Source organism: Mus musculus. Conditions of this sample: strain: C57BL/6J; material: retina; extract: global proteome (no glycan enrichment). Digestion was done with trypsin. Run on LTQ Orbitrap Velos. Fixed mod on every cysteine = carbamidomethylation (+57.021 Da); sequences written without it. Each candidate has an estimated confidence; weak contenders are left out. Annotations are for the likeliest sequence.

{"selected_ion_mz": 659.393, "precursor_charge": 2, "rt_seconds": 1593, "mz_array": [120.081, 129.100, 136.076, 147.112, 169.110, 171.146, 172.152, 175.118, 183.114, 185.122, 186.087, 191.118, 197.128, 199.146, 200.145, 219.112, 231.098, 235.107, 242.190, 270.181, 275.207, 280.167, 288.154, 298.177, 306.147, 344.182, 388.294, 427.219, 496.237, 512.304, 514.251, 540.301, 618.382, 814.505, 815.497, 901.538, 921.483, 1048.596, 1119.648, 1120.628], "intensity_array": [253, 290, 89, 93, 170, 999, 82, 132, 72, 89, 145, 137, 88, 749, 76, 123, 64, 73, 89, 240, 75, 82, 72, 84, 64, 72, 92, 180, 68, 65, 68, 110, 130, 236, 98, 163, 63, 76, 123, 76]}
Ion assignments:
| m/z | ion |
|---|---|
| 120.081 | Imm-F |
| 147.112 | y1 |
| 171.146 | a2 |
| 172.152 | a2 iso1 |
| 191.118 | int(AF-CO) |
| 197.128 | int(PV) |
| 199.146 | b2 |
| 219.112 | int(AF) |
| 231.098 | int(TE) |
| 235.107 | int(FS) |
| 242.190 | a3 |
| 270.181 | b3 |
| 275.207 | y2 |
| 280.167 | int(PVT-H2O) |
| 298.177 | int(PVT) |
| 306.147 | int(AFS) |
| 344.182 | int(TEL) |
| 388.294 | y3 |
| 427.219 | int(PVTE) |
| 540.301 | int(PVTEL) |
| 618.382 | y5 |
| 814.505 | y7 |
| 901.538 | y8 |
| 1048.596 | y9 |
| 1119.648 | y10 |
Candidate peptides: {"VVAFSPVTELKK": 0.99}
Modifications: none
Explained intensity: 74%
Bond coverage: 8 of 11
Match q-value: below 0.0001
From protein: ATP-dependent 6-phosphofructokinase, liver type (Pfkl, P12382)
Position in protein: 716-727
Species: Mus musculus